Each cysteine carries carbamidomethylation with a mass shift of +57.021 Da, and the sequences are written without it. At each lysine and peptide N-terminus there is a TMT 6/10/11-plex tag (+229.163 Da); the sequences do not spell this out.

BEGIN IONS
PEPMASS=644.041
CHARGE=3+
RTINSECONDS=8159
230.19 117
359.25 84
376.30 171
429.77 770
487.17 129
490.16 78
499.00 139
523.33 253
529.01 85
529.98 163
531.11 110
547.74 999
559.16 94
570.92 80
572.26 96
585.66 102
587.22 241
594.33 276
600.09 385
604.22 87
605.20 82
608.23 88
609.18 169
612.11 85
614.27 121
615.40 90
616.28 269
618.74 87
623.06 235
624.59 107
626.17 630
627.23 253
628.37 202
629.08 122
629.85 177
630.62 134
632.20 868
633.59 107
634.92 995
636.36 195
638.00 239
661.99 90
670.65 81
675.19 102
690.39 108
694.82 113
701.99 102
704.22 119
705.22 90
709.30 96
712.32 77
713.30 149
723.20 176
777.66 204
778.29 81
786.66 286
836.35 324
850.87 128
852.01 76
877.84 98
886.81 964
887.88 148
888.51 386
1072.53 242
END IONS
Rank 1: EQLLPFDLSIFK with a sodium ion in place of a proton (+21.982 Da) (unlocalised) 0.90
Protein match: Nischarin (Nisch, Q80TM9); Position in protein: 207-218; Taxon: Mus musculus; Precursor neutral mass: 1929.101 Da
Assignments: 376.30 y1+ +K; 523.33 y2+ +F; 636.36 y3+ +I; 723.20 y4+ +S; 836.35 y5+ +L; 609.18 y8++ +PFD(na); 786.66 y11++ +QLL; 600.09 b3+ +EQL; 713.30 b4+ +L; 547.74 b7++ +PFD(na); 604.22 b8++ +L; 704.22 b10++ +SI; 572.26 a3+; 359.25 b1+ or y1-NH3+; 487.17 b2+ or y6++; 638.00 prec-H2O+++

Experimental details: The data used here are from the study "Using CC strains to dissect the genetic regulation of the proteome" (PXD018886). The sample under study is from Mus musculus. The sample: material: liver; strain: Collaborative Cross inbred strains (mixed); mixed: 10 Collaborative Cross mice of both sexes plus pooled reference channel. Protein cleavage by trypsin. Instrument = Orbitrap Fusion Lumos; fragmentation = CID. Fragment masses are of low resolution, good to about 0.5 m/z.